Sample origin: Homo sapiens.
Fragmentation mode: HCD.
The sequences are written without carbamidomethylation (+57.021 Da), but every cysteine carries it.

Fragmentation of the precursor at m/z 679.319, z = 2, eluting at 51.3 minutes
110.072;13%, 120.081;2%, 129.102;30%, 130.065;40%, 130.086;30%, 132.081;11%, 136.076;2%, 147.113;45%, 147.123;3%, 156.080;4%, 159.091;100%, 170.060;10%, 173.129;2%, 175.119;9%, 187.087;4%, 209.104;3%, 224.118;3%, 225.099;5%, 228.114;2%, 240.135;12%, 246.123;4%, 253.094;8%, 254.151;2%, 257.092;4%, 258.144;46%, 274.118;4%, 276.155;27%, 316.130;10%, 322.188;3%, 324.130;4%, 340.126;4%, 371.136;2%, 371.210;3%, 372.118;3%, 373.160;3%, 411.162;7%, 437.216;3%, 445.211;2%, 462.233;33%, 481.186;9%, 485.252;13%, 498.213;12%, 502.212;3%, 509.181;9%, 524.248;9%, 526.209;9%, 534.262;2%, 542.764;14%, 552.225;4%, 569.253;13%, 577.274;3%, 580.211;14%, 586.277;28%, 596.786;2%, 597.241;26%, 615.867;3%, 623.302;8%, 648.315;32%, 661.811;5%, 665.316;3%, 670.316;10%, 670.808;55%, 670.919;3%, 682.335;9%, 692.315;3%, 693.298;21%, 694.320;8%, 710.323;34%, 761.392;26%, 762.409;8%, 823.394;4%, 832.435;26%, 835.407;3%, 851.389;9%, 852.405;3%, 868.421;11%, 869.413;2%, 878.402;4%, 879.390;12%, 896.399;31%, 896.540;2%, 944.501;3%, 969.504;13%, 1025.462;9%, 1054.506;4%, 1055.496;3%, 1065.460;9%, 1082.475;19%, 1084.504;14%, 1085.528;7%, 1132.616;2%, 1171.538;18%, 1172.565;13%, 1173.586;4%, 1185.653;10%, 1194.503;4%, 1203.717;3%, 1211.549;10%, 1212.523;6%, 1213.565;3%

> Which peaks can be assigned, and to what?
147.11: y1 +K, 276.16: y2 +E, 462.23: y3 +W, 648.32: y4 +W, 761.39: y5 +L, 832.44: y6 +A, 969.50: y7 +H, 485.25: y7 2+, 1084.50: y8 +D, 542.76: y8 2+, 1171.54: y9 +S, 586.28: y9 2+, 274.12: b2 +WS, 526.21: b4 +DH, 597.24: b5 +A, 710.32: b6 +L, 896.40: b7 +W, 1082.48: b8 +W, 1211.55: b9 +E, 129.10: y1-H2O, 130.09: y1-NH3, 258.14: y2-H2O, 445.21: y3-NH3, 577.27: y9-H2O 2+, 371.14: b3-H2O, 692.32: b6-H2O, 878.40: b7-H2O, 246.12: a2, 670.32: prec-H2O 2+, 670.81: prec-NH3 2+, 209.10: HA internal, 225.10: DH-CO internal, 253.09: DH internal, 316.13: WE internal, 322.19: HAL internal, 324.13: DHA internal, 340.13: SDH internal, 371.21: ALW internal, 411.16: SDHA internal, 437.22: DHAL internal, 110.07: imm. H, 159.09: imm. W

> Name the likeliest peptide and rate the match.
{"WSDHALWWEK": "confident, 99%"}

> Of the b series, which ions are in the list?
b2, b4, b5, b6, b7, b8 and b9.